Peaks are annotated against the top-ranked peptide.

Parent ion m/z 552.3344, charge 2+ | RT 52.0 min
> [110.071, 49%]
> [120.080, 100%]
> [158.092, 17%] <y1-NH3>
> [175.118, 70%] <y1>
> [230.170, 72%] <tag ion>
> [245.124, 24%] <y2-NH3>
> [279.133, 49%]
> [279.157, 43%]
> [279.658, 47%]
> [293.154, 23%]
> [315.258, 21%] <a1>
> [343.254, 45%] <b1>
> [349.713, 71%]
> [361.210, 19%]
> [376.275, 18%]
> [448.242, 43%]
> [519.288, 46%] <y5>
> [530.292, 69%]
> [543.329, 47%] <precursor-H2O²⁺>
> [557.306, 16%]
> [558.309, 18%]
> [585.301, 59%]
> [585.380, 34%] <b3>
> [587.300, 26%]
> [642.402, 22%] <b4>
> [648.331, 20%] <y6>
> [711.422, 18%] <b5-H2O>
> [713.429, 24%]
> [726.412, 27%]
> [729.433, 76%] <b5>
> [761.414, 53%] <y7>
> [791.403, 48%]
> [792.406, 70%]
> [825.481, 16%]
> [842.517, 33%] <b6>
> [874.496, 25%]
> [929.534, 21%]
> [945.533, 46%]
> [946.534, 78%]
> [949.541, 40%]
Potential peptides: {"[TMT6plex]-LLEGSISR": "firm, 99%"}
Monoisotopic mass: 1102.6549 Da
Bond coverage: 7 of 7
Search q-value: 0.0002
Protein's organism: Felis catus
Order taken from the database: none

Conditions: The origin of the sample is Felis catus. Experimental condition: material: kidney medulla. Digestion protease: trypsin. The experiment used Orbitrap Fusion Lumos as its mass spectrometer.